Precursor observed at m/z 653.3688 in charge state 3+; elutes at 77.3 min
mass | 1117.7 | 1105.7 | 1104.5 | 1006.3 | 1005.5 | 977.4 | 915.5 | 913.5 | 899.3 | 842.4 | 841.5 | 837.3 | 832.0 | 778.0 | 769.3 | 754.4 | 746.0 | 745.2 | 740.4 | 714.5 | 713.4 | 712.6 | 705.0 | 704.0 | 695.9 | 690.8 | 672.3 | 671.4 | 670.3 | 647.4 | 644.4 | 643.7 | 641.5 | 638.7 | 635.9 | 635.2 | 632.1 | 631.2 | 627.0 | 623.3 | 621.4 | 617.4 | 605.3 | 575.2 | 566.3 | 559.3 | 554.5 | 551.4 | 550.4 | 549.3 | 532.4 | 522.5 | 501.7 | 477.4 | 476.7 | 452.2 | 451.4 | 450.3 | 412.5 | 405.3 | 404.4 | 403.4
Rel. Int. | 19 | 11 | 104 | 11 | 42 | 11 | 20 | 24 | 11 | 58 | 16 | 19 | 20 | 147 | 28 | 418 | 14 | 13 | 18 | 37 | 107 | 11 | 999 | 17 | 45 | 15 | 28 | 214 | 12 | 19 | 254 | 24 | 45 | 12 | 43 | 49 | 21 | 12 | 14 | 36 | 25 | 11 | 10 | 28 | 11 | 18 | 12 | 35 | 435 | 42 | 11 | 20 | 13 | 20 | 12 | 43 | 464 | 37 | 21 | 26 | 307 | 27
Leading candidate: [+304.2071]-VPGLPM[+15.9949]SDQYVK[+304.2071]
ID confidence: 0.99
Calculated mass: 1957.0840 Da; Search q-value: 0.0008; Protein: AP-3 complex subunit delta-1 (AP3D1, O14617); Taxon: Homo sapiens; Stretches of unproven order: P2-L4, P5-M6, S7-Q9
Identified fragments: 451.4 y1; 550.4 y2; 713.4 y3; 522.5 y6++; 644.4 y8++; 778.0 y11++; 404.4 b1; 671.4 b4; 915.5 b6; 623.3 b9++; 705.0 b10++; 754.4 b11++; 695.9 b10-H2O++; 405.3 b1 isotope; 452.2 y1 isotope; 551.4 y2 isotope; 672.3 b4 isotope; 714.5 y3 isotope

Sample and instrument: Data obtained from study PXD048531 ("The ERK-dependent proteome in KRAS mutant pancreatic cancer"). Species of origin: Homo sapiens. Conditions of this sample: material: cultured cells; health: pancreatic ductal adenocarcinoma (KRAS mutant); extract: total peptides (global proteome); multiplexed conditions: SCH772984 1 uM vs vehicle (DMSO), 1 h and 24 h; fraction: 16. The peptides come from proteins digested with trypsin. Note that the data were acquired on Orbitrap Fusion Lumos with CID fragmentation. Fragment masses are of low resolution, good to about 0.5 m/z.